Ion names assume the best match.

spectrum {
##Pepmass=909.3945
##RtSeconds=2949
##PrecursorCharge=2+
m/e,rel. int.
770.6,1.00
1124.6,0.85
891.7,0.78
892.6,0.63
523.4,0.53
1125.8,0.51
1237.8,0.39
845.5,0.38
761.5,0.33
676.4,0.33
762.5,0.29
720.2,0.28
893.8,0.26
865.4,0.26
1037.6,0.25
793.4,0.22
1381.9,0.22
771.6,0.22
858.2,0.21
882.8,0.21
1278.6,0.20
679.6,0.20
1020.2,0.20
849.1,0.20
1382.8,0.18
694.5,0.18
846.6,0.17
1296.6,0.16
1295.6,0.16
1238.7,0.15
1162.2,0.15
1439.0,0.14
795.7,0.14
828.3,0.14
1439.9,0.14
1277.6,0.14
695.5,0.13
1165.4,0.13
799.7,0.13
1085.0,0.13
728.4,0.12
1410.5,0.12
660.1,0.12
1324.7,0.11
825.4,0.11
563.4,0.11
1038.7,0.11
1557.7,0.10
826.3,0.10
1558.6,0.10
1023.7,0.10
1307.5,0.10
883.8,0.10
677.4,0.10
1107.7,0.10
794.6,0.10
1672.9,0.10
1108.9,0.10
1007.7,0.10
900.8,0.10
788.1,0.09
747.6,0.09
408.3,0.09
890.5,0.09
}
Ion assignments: 408.3 -> y3, 523.4 -> y4, 679.6 -> y6, 793.4 -> y7, 1037.6 -> y9, 1124.6 -> y10, 1237.8 -> y11, 1324.7 -> y12, 1381.9 -> y13, 1439.0 -> y14, 720.2 -> y14++, 770.6 -> y15++, 694.5 -> b7, 1295.6 -> b13, 1410.5 -> b14, 1557.7 -> b15, 890.5 -> y8-H2O, 1107.7 -> y10-NH3, 761.5 -> y15-H2O++, 563.4 -> b6-H2O, 676.4 -> b7-H2O, 1277.6 -> b13-H2O, 1278.6 -> b13-NH3, 900.8 -> precursor-H2O++, 677.4 -> b7-H2O M+1, 1038.7 -> y9 M+1, 1125.8 -> y10 M+1, 1238.7 -> y11 M+1, 1296.6 -> b13 M+1, 1382.8 -> y13 M+1, 1439.9 -> y14 M+1, 1558.6 -> b15 M+1
What it could be: {"DYTGGSLSEDNGVDFNK": "firm, 99%"}
Calculated monoisotopic mass: 1816.7752 Da
Explained intensity: 56%
Measured neutral mass: 1816.774 Da
Residues the ladder does not order: D1-Y2, E9-D10, G12-V13, N16-K17

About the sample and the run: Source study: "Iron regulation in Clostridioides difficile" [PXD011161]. This sample is of Clostridioides difficile 050-P50-2011 origin. The study examines how Clostridioides difficile adapts to iron limitation and what role the ferric uptake regulator Fur plays, using transcriptomics, proteomics and metabolomics. Wild type and a fur mutant were grown in minimal medium with low (0.2 µM) or high (15 µM) iron and harvested in exponential phase. Recorded for this sample: material: cells (cytoplasmic proteome); genotype: wild type; treatment: high iron; dose: 15 µM iron; time: exponential growth phase; medium: Clostridium difficile minimal medium (CDMM). The digesting enzyme was trypsin. Instrument: LTQ Orbitrap Elite (fragmentation by CID). The fragment scans are low resolution (about ±0.5 m/z).